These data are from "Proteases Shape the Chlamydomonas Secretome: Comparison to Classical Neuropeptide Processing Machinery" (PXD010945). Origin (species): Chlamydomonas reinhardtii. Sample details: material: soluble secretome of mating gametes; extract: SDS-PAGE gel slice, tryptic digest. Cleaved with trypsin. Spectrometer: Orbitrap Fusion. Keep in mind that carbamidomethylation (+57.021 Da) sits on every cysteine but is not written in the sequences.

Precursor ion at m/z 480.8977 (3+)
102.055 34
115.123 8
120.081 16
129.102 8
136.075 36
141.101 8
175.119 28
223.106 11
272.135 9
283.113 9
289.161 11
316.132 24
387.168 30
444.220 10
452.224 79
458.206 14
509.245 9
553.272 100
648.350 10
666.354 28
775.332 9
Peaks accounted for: imm(E) at 102.055, imm(Y) at 136.075, a2 at 141.101, y1 at 175.119, y2-NH3 at 272.135, y2 at 289.161, internal PAM[Oxidation] at 316.132, b4 at 387.168, y3 at 452.224, b5 at 458.206, y4 at 553.272, y5-H2O at 648.350, y5 at 666.354, b8 at 775.332
Peptide: APAM[Oxidation]ASTELTYNR (very strong, 99%)
PTMs: oxidation on M4 | Molecular formula: C60H97N17O22S | Backbone bonds with an ion: 7 of 12 | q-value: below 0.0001 | From protein: UspA domain-containing protein (CHLRE_15g638400v5, A0A2K3CWT8) | Precursor neutral mass: 1439.671 Da